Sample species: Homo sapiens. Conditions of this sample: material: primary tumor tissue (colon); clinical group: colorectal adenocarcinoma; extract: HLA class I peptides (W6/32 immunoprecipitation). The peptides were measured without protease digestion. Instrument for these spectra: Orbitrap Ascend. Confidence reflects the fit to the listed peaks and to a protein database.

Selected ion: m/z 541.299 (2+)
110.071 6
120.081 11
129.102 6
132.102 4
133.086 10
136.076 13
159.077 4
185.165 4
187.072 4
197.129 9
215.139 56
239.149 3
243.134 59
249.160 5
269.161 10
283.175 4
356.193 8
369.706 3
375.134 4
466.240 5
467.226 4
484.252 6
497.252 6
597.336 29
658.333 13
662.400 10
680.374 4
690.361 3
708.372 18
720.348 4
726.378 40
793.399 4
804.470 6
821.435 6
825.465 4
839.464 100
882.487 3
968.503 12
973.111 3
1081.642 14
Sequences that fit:
1. LEIELQSHL, 99%
Modifications: none
Elemental formula: C48H80N12O16
Explained intensity: 69%
Bond coverage: 8 of 8
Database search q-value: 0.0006
Protein: Keratin, type I cytoskeletal 20 (KRT20, P35900)
Residues: 296-304
Neutral mass: 1080.583 Da
Residues whose order the peaks leave open: none
Interpreted peaks:
839.46 → y7
243.13 → b2
215.14 → a2
726.38 → y6
597.34 → y5
708.37 → y6-18
968.50 → y8
269.16 → y2
356.19 → y3
484.25 → y4
110.07 → H immonium
466.24 → y4-18
467.23 → y4-17
132.10 → y1